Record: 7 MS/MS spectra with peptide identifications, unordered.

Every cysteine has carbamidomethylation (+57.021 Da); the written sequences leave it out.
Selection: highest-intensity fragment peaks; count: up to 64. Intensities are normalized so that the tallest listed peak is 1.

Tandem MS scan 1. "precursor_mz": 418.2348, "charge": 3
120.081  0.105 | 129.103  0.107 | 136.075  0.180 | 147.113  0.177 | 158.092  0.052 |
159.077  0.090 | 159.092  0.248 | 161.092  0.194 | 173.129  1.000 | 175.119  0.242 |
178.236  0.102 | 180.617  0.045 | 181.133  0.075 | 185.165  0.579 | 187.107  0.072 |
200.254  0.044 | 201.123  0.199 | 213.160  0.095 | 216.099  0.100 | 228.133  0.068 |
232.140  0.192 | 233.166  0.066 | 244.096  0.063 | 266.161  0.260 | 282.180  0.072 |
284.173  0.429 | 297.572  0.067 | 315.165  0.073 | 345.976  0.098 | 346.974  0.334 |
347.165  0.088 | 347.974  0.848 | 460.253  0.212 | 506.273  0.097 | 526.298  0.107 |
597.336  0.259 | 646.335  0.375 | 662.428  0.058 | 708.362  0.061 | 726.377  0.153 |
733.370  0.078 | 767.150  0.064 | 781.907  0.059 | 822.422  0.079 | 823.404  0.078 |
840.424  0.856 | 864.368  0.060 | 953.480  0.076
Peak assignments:
  147.113 y1+
  284.173 y2+
  526.298 y4+
  597.336 y5+
  726.377 y6+
  840.424 y7+
  213.160 b2+
  129.103 y1-H2O+
  266.161 y2-H2O+
  708.362 y6-H2O+
  823.404 y7-NH3+
  282.180 b3-H2O+
  185.165 a2+
  315.165 int(SLN)
Proposed peptide: IVSLNEAEIHK
Match probability: 99%
Matched intensity: 37% | Bond coverage: 7 of 10 | Source protein: Uncharacterized protein LOC113494759 (LOC113494759, A0A7E5VL37)

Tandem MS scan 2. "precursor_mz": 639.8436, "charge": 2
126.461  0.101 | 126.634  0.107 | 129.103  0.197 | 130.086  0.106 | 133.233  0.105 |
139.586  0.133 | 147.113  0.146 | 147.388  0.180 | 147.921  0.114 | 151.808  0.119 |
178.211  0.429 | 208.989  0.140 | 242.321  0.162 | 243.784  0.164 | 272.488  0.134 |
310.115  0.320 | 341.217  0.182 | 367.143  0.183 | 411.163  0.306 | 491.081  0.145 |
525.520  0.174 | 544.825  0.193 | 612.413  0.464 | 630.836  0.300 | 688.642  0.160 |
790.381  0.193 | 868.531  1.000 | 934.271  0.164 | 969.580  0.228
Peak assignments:
  147.113 y1+
  868.531 y8+
  969.580 y9+
  310.115 b3+
  411.163 b4+
  129.103 y1-H2O+
  130.086 y1-NH3+
  544.825 y10-H2O++
  630.836 parent-H2O++
Proposed peptide: GDHTPAQLQALK
Match probability: 90%
Matched intensity: 44% | Bond coverage: 3 of 11 | Source protein: Uncharacterized protein LOC113492257 isoform X1 (LOC113492258, A0A7E5VB23)

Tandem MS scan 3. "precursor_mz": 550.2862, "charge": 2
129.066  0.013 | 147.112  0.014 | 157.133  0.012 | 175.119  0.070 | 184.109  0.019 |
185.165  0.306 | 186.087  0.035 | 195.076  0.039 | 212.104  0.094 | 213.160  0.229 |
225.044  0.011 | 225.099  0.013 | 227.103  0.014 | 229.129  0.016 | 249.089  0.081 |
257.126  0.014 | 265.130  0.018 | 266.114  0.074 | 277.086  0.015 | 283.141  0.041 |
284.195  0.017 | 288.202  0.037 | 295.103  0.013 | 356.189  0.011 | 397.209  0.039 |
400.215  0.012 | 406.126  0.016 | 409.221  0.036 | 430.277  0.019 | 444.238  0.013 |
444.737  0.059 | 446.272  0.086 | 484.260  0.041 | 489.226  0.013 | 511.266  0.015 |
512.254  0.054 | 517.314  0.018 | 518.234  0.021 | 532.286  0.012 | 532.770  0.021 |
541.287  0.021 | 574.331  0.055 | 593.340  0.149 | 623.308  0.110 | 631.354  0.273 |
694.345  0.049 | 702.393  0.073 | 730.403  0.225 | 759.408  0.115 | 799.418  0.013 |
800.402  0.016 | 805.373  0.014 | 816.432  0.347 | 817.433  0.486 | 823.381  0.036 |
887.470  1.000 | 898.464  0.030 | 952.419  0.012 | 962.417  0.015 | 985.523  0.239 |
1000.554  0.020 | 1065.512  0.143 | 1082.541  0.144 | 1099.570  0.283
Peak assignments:
  175.119 y1+
  288.202 y2+
  446.272 y4+
  593.340 y5+
  730.403 y6+
  817.433 y7+
  409.221 y7++
  444.737 y8++
  985.523 y9+
  212.104 b2+
  283.141 b3+
  799.418 y7-H2O+
  800.402 y7-NH3+
  400.215 y7-H2O++
  484.260 y9-H2O++
  195.076 b2-NH3+
  265.130 b3-H2O+
  266.114 b3-NH3+
  489.226 b5-H2O+
  184.109 a2+
  541.287 parent-H2O++
  1099.570 parent+
Proposed peptide: NPASHFGTLR
Match probability: 99%
Matched intensity: 37% | Bond coverage: 8 of 9

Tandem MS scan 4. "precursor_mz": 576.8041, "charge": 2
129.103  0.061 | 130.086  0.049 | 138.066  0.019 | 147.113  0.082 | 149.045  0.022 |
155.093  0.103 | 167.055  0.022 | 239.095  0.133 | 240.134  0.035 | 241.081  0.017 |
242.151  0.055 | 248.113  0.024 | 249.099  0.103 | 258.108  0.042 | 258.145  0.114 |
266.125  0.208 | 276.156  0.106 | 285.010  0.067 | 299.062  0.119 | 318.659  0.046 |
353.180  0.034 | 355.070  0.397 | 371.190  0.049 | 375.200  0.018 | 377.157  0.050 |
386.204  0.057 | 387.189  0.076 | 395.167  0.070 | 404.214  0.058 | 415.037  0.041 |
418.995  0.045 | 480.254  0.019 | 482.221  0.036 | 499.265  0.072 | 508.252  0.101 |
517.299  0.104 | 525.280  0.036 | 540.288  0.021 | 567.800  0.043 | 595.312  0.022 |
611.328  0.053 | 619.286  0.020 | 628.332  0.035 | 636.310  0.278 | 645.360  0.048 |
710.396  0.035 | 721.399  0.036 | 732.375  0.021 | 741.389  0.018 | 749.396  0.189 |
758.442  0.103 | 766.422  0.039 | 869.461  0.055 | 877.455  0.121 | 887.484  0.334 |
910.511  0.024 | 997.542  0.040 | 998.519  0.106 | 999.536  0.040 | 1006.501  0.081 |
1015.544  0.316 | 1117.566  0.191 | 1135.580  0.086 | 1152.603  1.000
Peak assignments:
  147.113 y1+
  276.156 y2+
  404.214 y3+
  517.299 y4+
  645.360 y5+
  758.442 y6+
  887.484 y7+
  1015.544 y8+
  266.125 b2+
  395.167 b3+
  508.252 b4+
  636.310 b5+
  318.659 b5++
  749.396 b6+
  375.200 b6++
  877.455 b7+
  1006.501 b8+
  129.103 y1-H2O+
  130.086 y1-NH3+
  258.145 y2-H2O+
  386.204 y3-H2O+
  387.189 y3-NH3+
  628.332 y5-NH3+
  997.542 y8-H2O+
  998.519 y8-NH3+
  499.265 y8-H2O++
  248.113 b2-H2O+
  249.099 b2-NH3+
  377.157 b3-H2O+
  619.286 b5-NH3+
  732.375 b6-NH3+
  480.254 a4+
  721.399 a6+
  567.800 parent-H2O++
  1152.603 parent+
  242.151 int(LQ)
  258.108 int(QE)
  353.180 int(QEL-H2O)
  371.190 int(QEL)
Proposed peptide: HQELQLQEK
Match probability: 99%
Matched intensity: 72% | Bond coverage: 8 of 8

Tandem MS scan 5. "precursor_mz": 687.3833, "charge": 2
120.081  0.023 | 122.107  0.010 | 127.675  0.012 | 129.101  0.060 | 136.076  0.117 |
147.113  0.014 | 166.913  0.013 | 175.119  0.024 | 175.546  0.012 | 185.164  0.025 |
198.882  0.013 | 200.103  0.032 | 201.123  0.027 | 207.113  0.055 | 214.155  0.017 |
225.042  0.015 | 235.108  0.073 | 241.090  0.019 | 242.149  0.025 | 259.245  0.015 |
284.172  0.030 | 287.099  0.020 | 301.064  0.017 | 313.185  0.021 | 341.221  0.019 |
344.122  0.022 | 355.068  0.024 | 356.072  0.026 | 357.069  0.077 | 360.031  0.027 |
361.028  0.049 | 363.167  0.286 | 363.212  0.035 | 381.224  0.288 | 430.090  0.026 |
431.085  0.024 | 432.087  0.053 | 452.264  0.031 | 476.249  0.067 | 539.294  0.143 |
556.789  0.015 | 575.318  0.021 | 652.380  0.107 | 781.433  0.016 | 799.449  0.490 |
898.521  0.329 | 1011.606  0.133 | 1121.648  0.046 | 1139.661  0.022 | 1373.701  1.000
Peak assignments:
  147.113 y1+
  284.172 y2+
  381.224 y3+
  452.264 y4+
  539.294 y5+
  652.380 y6+
  799.449 y7+
  898.521 y8+
  1011.606 y9+
  1139.661 y10+
  235.108 b2+
  363.167 b3+
  476.249 b4+
  575.318 b5+
  129.101 y1-H2O+
  363.212 y3-H2O+
  781.433 y7-H2O+
  1121.648 y10-H2O+
  207.113 a2+
  200.103 int(AQ)
  201.123 int(IS)
  214.155 int(QL-CO)
  242.149 int(QL)
  341.221 int(QLV)
  120.081 imm(F)
  136.076 imm(Y)
Proposed peptide: YAQLVFISAPHK
Match probability: 99%
Matched intensity: 62% | Bond coverage: 10 of 11 | Source protein: Esterase AGAP003155 (LOC113493412, A0A7E5VFW8)

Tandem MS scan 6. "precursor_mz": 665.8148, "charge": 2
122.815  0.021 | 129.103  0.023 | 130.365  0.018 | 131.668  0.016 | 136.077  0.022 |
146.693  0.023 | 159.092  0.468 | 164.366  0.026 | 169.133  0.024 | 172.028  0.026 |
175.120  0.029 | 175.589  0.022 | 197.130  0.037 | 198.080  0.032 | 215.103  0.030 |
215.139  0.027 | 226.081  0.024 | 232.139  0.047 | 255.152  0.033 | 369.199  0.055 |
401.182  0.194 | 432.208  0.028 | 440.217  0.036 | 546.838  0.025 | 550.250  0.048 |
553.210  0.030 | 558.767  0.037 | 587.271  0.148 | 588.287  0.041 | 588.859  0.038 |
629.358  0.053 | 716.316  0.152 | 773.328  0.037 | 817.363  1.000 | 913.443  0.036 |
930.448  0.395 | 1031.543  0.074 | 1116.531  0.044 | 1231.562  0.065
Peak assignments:
  175.120 y1+
  232.139 y2+
  369.199 y3+
  587.271 y5+
  716.316 y6+
  817.363 y7+
  930.448 y8+
  1116.531 y9+
  558.767 y9++
  1231.562 y10+
  215.103 b2+
  401.182 b3+
  550.250 b9++
  197.130 int(LT-H2O)
  215.139 int(LT)
  159.092 imm(W)
Proposed peptide: VDWLTESMHGR
Match probability: 99%
Matched intensity: 80% | Bond coverage: 9 of 10

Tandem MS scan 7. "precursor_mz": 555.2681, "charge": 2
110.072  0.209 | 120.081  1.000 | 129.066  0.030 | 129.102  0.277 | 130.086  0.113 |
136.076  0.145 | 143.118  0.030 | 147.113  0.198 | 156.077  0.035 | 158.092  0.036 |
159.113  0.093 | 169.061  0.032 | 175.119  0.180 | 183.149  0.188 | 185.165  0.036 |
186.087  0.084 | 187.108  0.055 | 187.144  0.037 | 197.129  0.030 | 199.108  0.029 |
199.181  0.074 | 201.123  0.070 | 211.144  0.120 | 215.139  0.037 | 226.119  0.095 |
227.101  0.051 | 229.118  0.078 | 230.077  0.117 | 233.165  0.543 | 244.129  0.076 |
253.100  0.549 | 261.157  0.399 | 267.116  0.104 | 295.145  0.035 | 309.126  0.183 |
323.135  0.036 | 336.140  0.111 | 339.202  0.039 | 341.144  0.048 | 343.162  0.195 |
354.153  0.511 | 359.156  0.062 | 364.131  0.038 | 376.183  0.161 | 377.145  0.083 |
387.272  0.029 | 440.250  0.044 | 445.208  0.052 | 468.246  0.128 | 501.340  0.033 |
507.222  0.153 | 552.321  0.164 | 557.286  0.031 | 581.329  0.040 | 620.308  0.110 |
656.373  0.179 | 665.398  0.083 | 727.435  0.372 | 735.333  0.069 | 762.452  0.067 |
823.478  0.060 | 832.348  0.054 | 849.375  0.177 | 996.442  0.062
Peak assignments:
  147.113 y1+
  376.183 y3+
  507.222 y4+
  620.308 y5+
  735.333 y6+
  996.442 y8+
  261.157 b2+
  849.375 b7+
  129.102 y1-H2O+
  130.086 y1-NH3+
  244.129 y2-NH3+
  359.156 y3-NH3+
  832.348 b7-NH3+
  233.165 a2+
  343.162 int(NDL)
  377.145 int(FND)
  120.081 imm(F)
Proposed peptide: LFNDLMDNK
Match probability: 99%
Matched intensity: 44% | Bond coverage: 8 of 8 | Source protein: SFRICE_013364 (SFRICE_013364, A0A2H1WIY4)

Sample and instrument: The study's record names Spodoptera frugiperda and Trichoplusia ni. The proteins were cleaved with trypsin. These are deconvoluted peaks, so an ion of higher charge, the precursor included, can appear at its 1+ m/z.